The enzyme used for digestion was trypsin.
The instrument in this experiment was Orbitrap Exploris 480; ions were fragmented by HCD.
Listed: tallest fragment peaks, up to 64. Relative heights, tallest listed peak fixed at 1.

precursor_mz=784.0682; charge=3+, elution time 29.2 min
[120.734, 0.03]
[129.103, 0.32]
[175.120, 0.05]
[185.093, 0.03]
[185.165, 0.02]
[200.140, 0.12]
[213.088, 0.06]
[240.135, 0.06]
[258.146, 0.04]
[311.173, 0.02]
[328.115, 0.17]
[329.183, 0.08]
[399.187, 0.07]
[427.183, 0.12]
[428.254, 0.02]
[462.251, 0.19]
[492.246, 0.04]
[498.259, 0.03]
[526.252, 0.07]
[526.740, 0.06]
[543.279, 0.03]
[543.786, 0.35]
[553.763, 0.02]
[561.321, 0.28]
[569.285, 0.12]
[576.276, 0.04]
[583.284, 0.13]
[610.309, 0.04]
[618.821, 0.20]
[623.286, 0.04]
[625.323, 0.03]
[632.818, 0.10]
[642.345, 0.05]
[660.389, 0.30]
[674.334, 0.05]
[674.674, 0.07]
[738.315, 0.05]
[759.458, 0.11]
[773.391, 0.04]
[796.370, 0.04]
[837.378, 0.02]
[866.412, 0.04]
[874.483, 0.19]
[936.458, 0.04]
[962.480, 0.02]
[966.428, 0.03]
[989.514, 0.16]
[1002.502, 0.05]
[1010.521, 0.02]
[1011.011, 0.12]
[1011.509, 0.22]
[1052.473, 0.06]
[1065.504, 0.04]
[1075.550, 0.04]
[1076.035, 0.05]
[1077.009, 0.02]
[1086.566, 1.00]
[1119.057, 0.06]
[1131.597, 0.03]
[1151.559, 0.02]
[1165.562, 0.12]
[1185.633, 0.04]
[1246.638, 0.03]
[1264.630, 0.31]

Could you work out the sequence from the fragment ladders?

Precursor m/z 784.0682, charge 3+, neutral mass 2349.183 Da.

The y ladder begins at 19.018 (water plus a proton) and is read from the C-terminus:
y1 175.120: +156.102 = R
y? 462.251: +287.131 = maybe M + R, or T + W; order not shown
y? 561.321: +99.070 = V
y? 660.389: +99.068 = V
y? 759.458: +99.069 = V
y? 874.483: +115.025 = D
y? 989.514: +115.031 = D
y? 1086.566: +97.052 = P
y? 1185.633: +99.067 = V
Intact peptide (MH+) less the final y ion: 1164.56 = a gap that this step does not resolve

b ions: N-terminus first, starting mass one proton (1.007):
b2 200.140: +199.133 = maybe A + K; order not shown
b3 329.183: +129.043 = E
b4 492.246: +163.063 = Y
b5 623.286: +131.040 = M
b6 738.315: +115.029 = D
b7 866.412: +128.097 = K
b? 1052.473: +186.061 = maybe W, or A + D, or E + G; order not shown
b? 1165.562: +113.089 = L/I
b? 1264.630: +99.068 = V

Partial sequence: [199.133]EYMDK[186.061]LVPDDVVV[287.131]R. Each L may be isoleucine.

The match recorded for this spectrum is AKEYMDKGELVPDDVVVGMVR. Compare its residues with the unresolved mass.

199.133: AK, 199.132 by calculation
186.061: GE, 186.064 by calculation
287.131: GMV, 287.130 by calculation
The whole peptide comes to 2349.171 Da, against 2349.183 measured.

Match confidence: almost certain
Fragment annotation: [(175.12, "y1"), (185.09, "int PD-28"), (200.14, "b2"), (213.09, "int PD"), (240.14, "int KE-18"), (258.15, "int KE"), (311.17, "b3-18"), (328.12, "int PDD"), (329.18, "b3"), (427.18, "int VPDD"), (428.25, "int KGEL"), (462.25, "y4"), (492.25, "b4"), (526.25, "int PDDVV"), (526.74, "b9^2+"), (543.79, "y10^2+"), (561.32, "y5"), (583.28, "b10^2+"), (623.29, "b5"), (625.32, "int PDDVVV"), (632.82, "b11^2+"), (660.39, "y6"), (674.67, "y18^3+"), (738.32, "b6"), (759.46, "y7"), (796.37, "b14^2+"), (866.41, "b7"), (874.48, "y8"), (936.46, "b17-17^2+"), (989.51, "y9"), (1002.50, "y18-18^2+"), (1011.51, "y18^2+"), (1052.47, "b9"), (1076.04, "y19^2+"), (1086.57, "y10"), (1165.56, "b10"), (1185.63, "y11"), (1264.63, "b11")]